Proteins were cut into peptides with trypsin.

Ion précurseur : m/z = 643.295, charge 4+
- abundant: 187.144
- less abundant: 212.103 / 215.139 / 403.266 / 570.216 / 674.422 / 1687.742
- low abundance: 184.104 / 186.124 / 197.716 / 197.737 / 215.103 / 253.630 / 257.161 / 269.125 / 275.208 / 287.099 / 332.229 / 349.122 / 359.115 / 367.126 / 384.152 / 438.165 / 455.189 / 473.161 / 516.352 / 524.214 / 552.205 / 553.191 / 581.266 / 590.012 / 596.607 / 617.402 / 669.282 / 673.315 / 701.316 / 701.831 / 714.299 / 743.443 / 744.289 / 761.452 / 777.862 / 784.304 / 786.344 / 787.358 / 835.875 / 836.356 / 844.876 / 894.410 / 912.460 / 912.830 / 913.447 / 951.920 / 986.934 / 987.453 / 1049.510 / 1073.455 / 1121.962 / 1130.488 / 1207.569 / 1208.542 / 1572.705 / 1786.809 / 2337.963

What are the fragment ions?
275.208 → y(2) +KK
332.229 → y(3) +G
403.266 → y(4) +A
516.352 → y(5) +I
617.402 → y(6) +T
674.422 → y(7) +G
761.452 → y(8) +S
912.460 → y(9) +C[Trioxidation]
1049.510 → y(10) +H
1207.569 → y(12) +GT
1572.705 → y(16)
1687.742 → y(17) +D
1786.809 → y(18) +V
986.934 → y(20)^2 +AD
215.139 → b(2) +TI
743.443 → y(8)-18
777.862 → y(16)-18^2
835.875 → y(17)-17^2
581.266 → b(6)-17
187.144 → a(2)
186.124 → int(GK)
212.103 → int(PN)
215.103 → int(DV)
257.161 → int(AGK)
269.125 → int(PNG)
287.099 → int(NGD)
384.152 → int(PNGD)
455.189 → int(PNGDA)
570.216 → int(PNGDAD)

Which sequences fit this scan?
TIPNGDADVDGNGHGTHC[Trioxidation]SGTIAGKK
Match confidence: fairly high

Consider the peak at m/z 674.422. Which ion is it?
m/z: 674.422 | Ion: y(7) | Description: the last 7 residues (GTIAGKK), charge 1+

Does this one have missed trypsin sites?
1, namely after K25.